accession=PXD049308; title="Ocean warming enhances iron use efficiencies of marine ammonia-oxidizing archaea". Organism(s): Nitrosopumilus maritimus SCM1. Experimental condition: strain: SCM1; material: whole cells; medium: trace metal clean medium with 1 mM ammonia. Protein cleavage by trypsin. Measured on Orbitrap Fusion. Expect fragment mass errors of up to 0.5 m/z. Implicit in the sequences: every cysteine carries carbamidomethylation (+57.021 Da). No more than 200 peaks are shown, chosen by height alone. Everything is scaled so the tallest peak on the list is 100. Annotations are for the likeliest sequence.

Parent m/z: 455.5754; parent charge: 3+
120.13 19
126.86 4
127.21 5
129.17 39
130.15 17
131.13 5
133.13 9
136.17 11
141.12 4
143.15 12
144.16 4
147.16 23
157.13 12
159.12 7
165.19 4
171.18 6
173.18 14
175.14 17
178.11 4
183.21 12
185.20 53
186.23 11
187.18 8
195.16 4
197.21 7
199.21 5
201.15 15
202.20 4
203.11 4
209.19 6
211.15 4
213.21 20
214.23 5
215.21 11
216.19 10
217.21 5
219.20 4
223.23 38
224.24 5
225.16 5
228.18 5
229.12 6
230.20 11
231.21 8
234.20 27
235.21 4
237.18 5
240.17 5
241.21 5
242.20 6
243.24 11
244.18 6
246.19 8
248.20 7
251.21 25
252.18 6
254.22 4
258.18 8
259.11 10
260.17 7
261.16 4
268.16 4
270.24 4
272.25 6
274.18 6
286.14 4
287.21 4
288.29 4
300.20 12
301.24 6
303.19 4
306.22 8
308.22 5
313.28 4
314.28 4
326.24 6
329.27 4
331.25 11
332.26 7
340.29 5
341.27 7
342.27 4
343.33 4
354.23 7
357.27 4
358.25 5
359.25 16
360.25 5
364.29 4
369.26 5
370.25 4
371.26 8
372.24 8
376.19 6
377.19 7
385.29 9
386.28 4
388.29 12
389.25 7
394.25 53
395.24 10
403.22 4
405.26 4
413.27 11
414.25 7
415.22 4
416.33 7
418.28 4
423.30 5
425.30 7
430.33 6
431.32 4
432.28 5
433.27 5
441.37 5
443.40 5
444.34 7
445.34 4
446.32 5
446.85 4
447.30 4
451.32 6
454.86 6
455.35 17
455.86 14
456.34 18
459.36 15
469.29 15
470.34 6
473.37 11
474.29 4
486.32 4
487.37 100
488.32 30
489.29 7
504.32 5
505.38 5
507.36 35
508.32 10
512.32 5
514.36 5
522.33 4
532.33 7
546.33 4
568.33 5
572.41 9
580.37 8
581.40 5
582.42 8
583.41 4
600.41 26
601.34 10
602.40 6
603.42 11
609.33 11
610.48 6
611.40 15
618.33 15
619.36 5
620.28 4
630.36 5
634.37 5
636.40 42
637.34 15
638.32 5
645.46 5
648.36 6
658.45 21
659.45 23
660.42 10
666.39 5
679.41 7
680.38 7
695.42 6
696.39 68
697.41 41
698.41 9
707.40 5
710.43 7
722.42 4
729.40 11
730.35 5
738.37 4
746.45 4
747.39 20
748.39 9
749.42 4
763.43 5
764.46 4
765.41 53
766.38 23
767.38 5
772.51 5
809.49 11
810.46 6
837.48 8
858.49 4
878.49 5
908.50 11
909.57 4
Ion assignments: 147.16 y1, 234.20 y2, 394.25 y3, 507.36 y4, 636.40 y5, 765.41 y6, 878.49 y7, 230.20 b2, 331.25 b3, 388.29 b4, 487.37 b5, 600.41 b6, 729.40 b7, 858.49 b8, 129.17 y1-H2O, 618.33 y5-H2O, 213.21 b2-NH3, 371.26 b4-NH3, 459.36 a5, 395.24 y3 isotope, 488.32 b5 isotope, 508.32 y4 isotope, 601.34 b6 isotope, 637.34 y5 isotope, 730.35 b7 isotope, 766.38 y6 isotope
Call: KTTGVIEEICSK
Assignment confidence: confident
Modifications: only the fixed ones
Share of listed intensity explained: 31%
Backbone bonds with an ion: 10 of 11
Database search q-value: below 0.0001
Species: Nitrosopumilus maritimus
Residues whose order the peaks leave open: K1-T2